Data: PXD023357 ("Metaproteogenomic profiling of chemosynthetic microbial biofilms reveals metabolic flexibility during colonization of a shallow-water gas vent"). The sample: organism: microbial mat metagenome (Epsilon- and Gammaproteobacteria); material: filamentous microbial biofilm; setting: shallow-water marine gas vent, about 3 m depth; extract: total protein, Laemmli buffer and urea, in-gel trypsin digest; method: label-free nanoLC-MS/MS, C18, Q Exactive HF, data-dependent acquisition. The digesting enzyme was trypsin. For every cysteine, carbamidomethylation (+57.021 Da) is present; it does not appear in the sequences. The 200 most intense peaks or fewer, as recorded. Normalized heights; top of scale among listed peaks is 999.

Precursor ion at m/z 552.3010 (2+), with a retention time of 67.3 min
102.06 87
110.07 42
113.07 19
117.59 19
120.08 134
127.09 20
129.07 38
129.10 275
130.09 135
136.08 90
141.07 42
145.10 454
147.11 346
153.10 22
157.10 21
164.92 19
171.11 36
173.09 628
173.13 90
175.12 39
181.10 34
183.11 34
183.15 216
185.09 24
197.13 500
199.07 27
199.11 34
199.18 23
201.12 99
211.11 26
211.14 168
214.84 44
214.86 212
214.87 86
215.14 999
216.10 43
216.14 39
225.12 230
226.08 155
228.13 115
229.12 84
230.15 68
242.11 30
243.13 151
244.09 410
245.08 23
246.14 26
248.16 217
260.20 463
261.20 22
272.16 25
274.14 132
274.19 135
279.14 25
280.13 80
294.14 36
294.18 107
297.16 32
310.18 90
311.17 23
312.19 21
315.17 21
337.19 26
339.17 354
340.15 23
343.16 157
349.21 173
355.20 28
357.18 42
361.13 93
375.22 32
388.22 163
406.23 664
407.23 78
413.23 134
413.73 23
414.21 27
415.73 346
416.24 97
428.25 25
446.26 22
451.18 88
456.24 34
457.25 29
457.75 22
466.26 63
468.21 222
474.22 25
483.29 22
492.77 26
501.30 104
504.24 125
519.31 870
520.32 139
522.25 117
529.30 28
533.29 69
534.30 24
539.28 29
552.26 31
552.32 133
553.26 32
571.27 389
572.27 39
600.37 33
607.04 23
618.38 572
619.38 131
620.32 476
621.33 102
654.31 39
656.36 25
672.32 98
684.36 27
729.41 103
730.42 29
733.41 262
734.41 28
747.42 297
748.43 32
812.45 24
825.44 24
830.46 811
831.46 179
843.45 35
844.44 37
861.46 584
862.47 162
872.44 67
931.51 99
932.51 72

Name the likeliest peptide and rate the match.
TATPLSSADIK
Confidence: 0.99
Competing matches: none in contention

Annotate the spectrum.
y(1)-H2O+ 129.10, y(1)-NH3+ 130.09, a(2)+ 145.10, y(1)+ 147.11, b(2)+ 173.09, a(3)+ 246.14, y(2)+ 260.20, y(2)+ 13C 261.20, b(3)+ 274.14, internal TPL-H2O 294.18, internal TPL 312.19, internal SSAD 361.13, y(3)+ 375.22, y(8)++ 415.73, y(8)++ 13C 416.24, y(4)-H2O+ 428.25, y(4)+ 446.26, internal PLSSA 456.24, y(9)++ 466.26, y(10)-H2O++ 492.77, y(5)+ 533.29, y(5)+ 13C 534.30, internal PLSSAD 571.27, internal PLSSAD 13C 572.27, y(6)+ 620.32, y(6)+ 13C 621.33, y(7)+ 733.41, y(7)+ 13C 734.41, y(8)-H2O+ 812.45, y(8)+ 830.46, y(8)+ 13C 831.46, y(9)+ 931.51, y(9)+ 13C 932.51
Another precursor seems to contribute: ELNEVLGTTK (2+), giving b(2)+ 243.13, y(2)+ 248.16, y(3)+ 349.21, b(3)+ 357.18, y(4)+ 406.23, y(5)+ 519.31, y(6)+ 618.38, y(7)+ 747.42, y(8)+ 861.46